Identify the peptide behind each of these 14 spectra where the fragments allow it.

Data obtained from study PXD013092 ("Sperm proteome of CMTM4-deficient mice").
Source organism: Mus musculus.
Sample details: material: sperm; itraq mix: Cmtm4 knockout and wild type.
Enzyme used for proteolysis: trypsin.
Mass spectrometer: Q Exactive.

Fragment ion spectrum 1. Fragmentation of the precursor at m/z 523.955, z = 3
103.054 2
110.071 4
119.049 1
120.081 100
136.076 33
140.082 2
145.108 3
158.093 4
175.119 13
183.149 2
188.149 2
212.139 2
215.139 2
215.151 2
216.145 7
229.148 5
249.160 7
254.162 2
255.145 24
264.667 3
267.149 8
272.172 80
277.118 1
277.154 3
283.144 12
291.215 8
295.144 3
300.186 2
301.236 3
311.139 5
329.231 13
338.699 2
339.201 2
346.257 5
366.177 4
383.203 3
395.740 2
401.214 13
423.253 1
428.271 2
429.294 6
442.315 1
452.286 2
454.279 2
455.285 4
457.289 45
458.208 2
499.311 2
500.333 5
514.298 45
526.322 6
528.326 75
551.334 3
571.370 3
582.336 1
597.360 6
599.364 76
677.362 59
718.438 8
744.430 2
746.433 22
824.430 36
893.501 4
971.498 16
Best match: unknown
Neutral mass: 1568.843 Da

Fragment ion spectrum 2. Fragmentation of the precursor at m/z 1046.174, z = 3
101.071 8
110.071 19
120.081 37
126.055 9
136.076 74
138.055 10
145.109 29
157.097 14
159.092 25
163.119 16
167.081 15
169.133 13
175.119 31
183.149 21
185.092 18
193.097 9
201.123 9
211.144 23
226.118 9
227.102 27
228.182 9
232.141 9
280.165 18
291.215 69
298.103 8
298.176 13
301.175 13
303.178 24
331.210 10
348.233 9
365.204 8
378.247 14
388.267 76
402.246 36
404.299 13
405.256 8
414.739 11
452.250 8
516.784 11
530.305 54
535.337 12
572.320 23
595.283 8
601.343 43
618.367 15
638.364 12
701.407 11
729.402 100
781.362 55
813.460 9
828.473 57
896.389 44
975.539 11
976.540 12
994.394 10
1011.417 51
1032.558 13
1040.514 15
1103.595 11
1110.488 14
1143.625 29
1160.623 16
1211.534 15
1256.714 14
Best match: unassigned
Neutral mass: 3135.500 Da

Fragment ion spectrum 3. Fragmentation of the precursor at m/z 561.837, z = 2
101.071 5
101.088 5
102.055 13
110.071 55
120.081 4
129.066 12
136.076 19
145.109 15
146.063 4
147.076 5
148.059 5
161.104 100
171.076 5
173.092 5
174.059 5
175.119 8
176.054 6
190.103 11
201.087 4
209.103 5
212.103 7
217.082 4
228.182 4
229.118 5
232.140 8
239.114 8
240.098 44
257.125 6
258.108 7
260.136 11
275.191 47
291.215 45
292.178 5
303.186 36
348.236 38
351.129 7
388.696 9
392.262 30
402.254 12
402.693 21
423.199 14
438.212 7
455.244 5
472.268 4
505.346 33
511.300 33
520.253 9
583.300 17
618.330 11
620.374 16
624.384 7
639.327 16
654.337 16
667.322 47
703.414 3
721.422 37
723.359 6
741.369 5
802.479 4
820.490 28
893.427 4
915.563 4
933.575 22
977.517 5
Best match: [+144.1021]-TRTLSEK[+144.1021]
Est. probability: 55%
Lower-ranked matches: -
Neutral mass: 1121.659 Da
Matched peaks:
y1	291.215
y5	721.422
y4	620.374
whole tag	145.109
immonium E	102.055
b2	402.254

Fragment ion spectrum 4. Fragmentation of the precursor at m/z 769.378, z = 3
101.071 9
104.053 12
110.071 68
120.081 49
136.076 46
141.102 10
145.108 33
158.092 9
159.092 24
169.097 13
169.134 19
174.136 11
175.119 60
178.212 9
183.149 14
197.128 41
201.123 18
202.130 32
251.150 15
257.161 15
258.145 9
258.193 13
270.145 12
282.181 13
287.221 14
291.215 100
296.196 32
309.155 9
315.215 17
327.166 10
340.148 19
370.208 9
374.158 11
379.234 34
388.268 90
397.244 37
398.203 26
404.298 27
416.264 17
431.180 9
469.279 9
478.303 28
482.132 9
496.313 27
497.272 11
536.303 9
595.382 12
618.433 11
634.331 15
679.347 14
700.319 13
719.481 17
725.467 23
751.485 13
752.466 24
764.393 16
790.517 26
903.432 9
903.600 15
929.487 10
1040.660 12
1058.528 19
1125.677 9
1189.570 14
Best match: unassigned
Neutral mass: 2305.112 Da

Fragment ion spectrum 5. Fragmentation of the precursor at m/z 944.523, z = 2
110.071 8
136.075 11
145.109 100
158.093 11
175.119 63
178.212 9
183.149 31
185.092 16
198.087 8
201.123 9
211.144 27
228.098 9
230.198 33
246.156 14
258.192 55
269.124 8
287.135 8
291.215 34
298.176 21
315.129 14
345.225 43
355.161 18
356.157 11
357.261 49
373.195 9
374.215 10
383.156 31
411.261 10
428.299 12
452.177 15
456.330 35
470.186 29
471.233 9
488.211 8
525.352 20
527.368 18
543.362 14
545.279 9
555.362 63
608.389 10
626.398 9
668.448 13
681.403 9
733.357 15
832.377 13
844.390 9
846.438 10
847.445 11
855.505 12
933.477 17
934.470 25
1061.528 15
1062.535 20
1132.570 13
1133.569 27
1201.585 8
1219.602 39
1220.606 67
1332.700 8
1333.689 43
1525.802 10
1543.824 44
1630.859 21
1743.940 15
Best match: no peptide assigned
Neutral mass: 1887.031 Da

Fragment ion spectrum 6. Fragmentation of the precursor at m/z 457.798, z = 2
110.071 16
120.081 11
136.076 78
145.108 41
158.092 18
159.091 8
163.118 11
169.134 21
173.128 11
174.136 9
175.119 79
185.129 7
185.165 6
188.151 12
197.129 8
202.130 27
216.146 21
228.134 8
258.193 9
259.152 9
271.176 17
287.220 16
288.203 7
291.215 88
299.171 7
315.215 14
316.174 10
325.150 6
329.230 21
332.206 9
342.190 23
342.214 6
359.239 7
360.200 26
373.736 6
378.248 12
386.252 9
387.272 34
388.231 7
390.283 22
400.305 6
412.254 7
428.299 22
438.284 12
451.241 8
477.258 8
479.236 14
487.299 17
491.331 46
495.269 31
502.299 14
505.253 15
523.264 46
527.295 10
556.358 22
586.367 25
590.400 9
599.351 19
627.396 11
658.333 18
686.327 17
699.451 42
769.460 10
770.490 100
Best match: [+144.1021]-ALVQALR
Est. probability: 85%
Lower-ranked matches: -
PTMs: an iTRAQ 4-plex tag on the N-terminus
Monoisotopic mass: 913.5831 Da
Bond coverage: 6 of 6
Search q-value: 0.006
Organism: Mus musculus
Neutral mass: 913.581 Da
Matched peaks:
y1	175.119
y6	699.451
whole tag	145.108
y5	586.367
b3	428.299
b4	556.358
b2	329.230
b1	216.146
y1-NH3	158.092
y4	487.299
y2-NH3	271.176
a1	188.151
b5	627.396
internal VQA	299.171
y3	359.239
internal LVQA	412.254
y2	288.203
a3	400.305
y3-NH3	342.214

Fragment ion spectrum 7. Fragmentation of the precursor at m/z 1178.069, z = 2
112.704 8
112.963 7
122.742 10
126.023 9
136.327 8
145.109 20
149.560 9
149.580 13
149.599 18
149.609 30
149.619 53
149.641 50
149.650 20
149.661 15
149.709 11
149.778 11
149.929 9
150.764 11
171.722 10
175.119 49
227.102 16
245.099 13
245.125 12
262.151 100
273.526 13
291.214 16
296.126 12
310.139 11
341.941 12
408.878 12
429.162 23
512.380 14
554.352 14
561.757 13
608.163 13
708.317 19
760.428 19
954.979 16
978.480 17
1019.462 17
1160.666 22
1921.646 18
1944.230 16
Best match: no reliable match
Neutral mass: 2354.123 Da

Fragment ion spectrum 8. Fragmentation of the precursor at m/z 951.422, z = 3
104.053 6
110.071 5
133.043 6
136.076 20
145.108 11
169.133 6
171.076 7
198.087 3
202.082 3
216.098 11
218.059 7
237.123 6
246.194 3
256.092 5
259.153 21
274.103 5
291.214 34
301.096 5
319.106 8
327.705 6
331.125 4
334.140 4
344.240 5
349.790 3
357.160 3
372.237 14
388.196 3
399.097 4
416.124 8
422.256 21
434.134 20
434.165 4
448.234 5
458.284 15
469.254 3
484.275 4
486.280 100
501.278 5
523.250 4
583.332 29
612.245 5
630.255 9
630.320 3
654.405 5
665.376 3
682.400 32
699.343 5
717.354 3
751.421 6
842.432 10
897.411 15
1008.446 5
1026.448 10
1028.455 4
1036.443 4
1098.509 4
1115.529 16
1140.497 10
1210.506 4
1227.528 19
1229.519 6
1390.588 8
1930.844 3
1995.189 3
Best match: none found
Neutral mass: 2851.244 Da

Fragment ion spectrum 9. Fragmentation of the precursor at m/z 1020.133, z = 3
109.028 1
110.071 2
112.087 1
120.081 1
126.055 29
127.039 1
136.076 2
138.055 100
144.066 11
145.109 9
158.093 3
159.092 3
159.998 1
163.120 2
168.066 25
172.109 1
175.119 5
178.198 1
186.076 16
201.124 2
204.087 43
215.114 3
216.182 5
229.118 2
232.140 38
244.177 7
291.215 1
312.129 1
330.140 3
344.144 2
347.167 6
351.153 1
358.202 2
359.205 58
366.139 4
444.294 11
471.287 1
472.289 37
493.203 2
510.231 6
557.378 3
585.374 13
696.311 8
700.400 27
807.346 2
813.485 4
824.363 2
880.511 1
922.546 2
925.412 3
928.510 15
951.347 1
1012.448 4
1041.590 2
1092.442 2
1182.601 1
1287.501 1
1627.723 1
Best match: no confident match
Neutral mass: 3057.377 Da

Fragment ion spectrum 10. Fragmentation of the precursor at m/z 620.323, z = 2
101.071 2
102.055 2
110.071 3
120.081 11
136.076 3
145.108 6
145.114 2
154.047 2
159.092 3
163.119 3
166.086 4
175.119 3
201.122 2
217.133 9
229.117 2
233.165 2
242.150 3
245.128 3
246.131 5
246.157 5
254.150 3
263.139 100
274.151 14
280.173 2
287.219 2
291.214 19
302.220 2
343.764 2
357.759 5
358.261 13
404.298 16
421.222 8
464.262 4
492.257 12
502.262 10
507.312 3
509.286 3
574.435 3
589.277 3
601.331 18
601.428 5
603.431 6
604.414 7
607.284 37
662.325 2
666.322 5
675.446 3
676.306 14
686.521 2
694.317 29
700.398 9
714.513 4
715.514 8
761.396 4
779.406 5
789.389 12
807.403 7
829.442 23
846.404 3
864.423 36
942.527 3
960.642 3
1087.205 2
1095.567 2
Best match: no reliable match
Neutral mass: 1238.631 Da

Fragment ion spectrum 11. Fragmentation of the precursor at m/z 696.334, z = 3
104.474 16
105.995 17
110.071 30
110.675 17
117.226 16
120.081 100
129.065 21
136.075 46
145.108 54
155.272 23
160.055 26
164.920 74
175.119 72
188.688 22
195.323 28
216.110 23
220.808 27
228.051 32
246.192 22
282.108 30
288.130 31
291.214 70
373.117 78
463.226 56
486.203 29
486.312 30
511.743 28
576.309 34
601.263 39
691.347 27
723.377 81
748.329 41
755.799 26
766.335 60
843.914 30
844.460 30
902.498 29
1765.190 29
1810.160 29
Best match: [+144.1021]-EDETFPC[+57.0215]DLIFLSSNR
Est. probability: 90%
Lower-ranked matches: -
PTMs: an iTRAQ 4-plex tag on the N-terminus and carbamidomethylation on C7
Monoisotopic mass: 2085.9799 Da
Bond coverage: 5 of 15
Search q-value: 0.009
Neutral mass: 2085.980 Da
Matched peaks:
immonium F	120.081
y6	723.377
internal PC[+57.0215]D	373.117
y1	175.119
b5	766.335
y4	463.226
whole tag	145.108
b5-H2O	748.329
b4-H2O	601.263
y5	576.309
internal PC[+57.0215]DL	486.203

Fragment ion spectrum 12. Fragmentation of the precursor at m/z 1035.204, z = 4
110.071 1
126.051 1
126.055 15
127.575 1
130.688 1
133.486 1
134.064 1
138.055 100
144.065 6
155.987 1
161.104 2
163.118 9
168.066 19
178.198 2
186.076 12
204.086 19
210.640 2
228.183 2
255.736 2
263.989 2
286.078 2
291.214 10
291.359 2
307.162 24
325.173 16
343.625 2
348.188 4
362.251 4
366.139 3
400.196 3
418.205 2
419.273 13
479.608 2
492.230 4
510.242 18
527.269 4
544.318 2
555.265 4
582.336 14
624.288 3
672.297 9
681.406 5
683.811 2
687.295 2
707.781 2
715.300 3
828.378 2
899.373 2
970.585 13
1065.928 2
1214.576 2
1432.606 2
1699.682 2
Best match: unassigned
Neutral mass: 4136.787 Da

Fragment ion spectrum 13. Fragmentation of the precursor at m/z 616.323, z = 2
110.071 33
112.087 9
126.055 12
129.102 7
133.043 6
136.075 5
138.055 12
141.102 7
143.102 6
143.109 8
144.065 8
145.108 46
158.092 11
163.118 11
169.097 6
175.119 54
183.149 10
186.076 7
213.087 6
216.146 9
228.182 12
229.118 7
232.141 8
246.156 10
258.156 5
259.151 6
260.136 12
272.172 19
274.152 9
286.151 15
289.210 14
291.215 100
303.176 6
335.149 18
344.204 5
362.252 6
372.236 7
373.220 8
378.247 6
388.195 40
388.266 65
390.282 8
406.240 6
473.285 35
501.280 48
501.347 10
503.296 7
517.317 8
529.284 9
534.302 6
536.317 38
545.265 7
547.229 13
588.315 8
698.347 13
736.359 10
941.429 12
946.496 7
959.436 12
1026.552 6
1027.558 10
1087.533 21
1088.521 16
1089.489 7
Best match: [+42.0106]-SRPLSDQDK[+144.1021]
Est. probability: 65%
Lower-ranked matches: -
Neutral mass: 1230.631 Da
Matched peaks:
y1	291.215
whole tag	145.108
b2	286.151
b6	698.347
b8	941.429
y5	736.359
immonium R-NH3	112.087
y7	946.496
y3	534.302
y2	406.240
a2	258.156

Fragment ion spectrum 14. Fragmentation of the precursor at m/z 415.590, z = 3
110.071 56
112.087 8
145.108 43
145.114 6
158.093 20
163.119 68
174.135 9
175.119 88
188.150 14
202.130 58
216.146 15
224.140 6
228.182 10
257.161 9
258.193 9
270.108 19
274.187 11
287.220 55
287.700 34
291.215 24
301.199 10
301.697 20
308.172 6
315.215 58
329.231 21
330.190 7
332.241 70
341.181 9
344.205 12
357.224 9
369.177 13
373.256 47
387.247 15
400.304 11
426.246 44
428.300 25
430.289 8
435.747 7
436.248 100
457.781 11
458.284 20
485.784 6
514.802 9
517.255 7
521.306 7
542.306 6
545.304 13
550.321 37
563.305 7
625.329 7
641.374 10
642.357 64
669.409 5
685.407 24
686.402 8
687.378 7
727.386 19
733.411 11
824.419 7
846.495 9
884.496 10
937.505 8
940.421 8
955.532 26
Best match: unidentified
Neutral mass: 1243.748 Da